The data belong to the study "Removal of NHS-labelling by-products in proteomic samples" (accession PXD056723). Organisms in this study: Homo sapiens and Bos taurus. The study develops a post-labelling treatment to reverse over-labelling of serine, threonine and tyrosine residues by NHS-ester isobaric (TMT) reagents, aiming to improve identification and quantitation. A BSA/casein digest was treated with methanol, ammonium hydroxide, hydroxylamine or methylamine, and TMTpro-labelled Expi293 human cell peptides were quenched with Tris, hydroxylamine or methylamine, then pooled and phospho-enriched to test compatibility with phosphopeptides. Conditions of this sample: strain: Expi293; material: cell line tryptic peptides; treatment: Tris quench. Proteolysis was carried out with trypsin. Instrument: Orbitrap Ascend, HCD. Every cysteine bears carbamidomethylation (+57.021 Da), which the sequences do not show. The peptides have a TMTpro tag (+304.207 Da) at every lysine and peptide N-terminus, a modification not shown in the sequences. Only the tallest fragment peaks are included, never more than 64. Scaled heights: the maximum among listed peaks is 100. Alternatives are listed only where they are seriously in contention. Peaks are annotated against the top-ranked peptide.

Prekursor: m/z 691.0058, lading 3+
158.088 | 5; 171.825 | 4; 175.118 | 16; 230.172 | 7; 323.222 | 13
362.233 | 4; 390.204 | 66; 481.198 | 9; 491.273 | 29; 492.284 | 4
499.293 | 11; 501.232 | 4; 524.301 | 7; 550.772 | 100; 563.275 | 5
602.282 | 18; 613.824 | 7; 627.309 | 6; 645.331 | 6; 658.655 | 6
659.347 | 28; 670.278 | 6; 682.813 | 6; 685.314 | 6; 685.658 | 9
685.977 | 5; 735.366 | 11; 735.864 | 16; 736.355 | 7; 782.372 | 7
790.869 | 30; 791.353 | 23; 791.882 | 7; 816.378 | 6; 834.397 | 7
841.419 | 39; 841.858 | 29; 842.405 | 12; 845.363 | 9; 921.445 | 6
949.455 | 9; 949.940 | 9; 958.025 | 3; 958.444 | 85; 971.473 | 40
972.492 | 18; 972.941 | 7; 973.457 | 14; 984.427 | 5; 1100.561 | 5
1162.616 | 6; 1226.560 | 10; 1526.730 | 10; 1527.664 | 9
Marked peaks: 175.118 is y1 +R | 390.204 is y4 +GSA | 602.282 is y6 +PD | 845.363 is y9 +GGE | 501.232 is y10^2+ +R | 1100.561 is y11 +V | 550.772 is y11^2+ | 790.869 is y16^2+ | 362.233 is b1 +G | 491.273 is b2 +E | 971.473 is b7 | 613.824 is b9^2+ +VR | 735.366 is b12^2+ +GGE | 841.419 is b14^2+ +PD | 984.427 is y10-NH3 | 782.372 is y16-NH3^2+ | 481.198 is int PGPND | 735.864 is b12^2+ M+1
Proposed peptide: GEPGPNDVRGGEPDGSAR, good
Modified residues: only the fixed ones; Elemental formula: C78[13C]7H136N26[15N]2O32; Calculated monoisotopic mass: 2070.0051 Da; Intensity explained: 50%; Protein match: La-related protein 1 (LARP1, Q6PKG0); Location: 37-54; Measured neutral mass: 2069.996 Da